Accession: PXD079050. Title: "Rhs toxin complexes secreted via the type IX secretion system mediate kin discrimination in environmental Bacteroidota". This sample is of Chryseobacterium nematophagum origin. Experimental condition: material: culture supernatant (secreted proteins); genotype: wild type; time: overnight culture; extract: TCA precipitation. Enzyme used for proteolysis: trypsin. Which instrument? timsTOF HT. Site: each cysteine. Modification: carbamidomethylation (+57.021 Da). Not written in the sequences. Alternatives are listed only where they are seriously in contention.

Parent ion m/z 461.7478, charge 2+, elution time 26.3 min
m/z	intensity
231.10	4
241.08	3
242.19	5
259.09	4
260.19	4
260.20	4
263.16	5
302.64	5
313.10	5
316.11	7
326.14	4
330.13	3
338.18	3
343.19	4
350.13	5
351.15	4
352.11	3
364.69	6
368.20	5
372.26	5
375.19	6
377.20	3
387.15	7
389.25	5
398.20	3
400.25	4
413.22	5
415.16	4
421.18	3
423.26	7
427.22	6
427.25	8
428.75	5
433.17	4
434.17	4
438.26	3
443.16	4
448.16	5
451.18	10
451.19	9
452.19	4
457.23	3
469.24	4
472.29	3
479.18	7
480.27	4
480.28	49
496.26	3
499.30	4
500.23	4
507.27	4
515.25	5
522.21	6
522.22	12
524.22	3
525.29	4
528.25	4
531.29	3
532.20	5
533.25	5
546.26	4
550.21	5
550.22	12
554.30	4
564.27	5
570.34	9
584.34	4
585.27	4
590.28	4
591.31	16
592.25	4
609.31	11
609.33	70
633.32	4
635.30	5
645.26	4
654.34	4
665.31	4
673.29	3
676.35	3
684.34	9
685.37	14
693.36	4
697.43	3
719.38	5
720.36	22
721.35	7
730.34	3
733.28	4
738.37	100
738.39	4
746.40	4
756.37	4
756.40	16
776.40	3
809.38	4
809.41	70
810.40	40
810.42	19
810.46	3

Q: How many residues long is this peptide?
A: The peptide has 8 residues.

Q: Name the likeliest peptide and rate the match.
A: LAEEGYIK (confidence 99%)

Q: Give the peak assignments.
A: internal EE-CO = 231.10 | internal EE-H2O = 241.08 | y2-H2O = 242.19 | internal EE = 259.09 | y2 = 260.20 | internal EEG = 316.11 | y3 = 423.26 | internal EEGY = 479.18 | y4 = 480.28 | b5 = 500.23 | y5-H2O = 591.31 | y5 = 609.33 | y6-H2O = 720.36 | y6 = 738.37 | y7 = 809.41

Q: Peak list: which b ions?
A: b5.

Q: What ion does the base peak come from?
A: The m/z 738.37 peak is y6, meaning the last 6 residues (EEGYIK), charge 1+.